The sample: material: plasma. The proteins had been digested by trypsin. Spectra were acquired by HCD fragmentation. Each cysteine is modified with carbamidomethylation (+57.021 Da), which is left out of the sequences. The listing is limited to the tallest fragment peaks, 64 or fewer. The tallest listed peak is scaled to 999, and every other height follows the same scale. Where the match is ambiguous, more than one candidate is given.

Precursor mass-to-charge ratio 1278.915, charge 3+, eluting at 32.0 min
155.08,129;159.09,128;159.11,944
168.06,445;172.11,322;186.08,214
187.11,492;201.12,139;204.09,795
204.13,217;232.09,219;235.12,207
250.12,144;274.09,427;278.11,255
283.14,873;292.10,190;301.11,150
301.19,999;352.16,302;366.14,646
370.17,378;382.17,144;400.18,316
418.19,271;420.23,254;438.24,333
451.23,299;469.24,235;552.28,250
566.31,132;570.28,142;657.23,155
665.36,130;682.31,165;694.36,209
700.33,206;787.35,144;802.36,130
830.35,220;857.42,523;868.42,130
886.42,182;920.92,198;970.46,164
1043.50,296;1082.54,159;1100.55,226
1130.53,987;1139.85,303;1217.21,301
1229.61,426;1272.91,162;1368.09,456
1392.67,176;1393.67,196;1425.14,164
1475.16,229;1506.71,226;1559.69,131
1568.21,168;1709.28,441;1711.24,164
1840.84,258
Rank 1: no confident match
Neutral mass: 3833.723 Da